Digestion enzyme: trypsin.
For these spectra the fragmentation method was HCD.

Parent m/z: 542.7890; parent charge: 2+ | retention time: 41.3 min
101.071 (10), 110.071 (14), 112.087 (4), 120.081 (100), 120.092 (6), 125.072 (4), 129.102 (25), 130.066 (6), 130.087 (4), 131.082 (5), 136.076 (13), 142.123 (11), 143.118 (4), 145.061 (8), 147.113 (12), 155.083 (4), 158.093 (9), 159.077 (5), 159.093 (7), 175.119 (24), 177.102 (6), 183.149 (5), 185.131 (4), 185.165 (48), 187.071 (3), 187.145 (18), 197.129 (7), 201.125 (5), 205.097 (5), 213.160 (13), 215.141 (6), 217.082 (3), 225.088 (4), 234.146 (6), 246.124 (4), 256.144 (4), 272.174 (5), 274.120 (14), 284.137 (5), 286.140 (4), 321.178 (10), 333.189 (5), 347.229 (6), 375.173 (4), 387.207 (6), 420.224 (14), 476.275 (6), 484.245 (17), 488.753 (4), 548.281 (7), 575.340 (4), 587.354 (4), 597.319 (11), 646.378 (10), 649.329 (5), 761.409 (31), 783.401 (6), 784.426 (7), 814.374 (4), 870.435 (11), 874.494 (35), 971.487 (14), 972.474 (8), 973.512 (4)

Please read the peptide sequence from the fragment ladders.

The precursor, m/z 542.7890 with charge state 2+, has neutral mass 1083.563 Da.

y series from the C-terminal end, starting value H2O + H+ (19.018):
y1 147.113: +128.095 = K
y2 234.146: +87.033 = S
y3 321.178: +87.032 = S
y4 484.245: +163.067 = Y
y5 597.319: +113.074 = L/I
y6 783.401: +186.082 = W
y7 870.435: +87.034 = S
y8 971.487: +101.052 = T
Interval from the last y ion to the full peptide (MH+): 113.08 = L/I

Matched to ITSWIYSSK, 1083.560 Da calc. The masses do not tell L from I, so that choice is not read from the ladders.

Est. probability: 0.99
Fragment annotation:
- 147.113: y1 +K
- 234.146: y2 +S
- 321.178: y3 +S
- 484.245: y4 +Y
- 597.319: y5 +I
- 783.401: y6 +W
- 870.435: y7 +S
- 971.487: y8 +T
- 215.141: b2 +IT
- 129.102: y1-18
- 130.087: y1-17
- 197.129: b2-18
- 187.145: a2
- 387.207: SWI internal
- 136.076: imm(Y)
- 159.093: imm(W)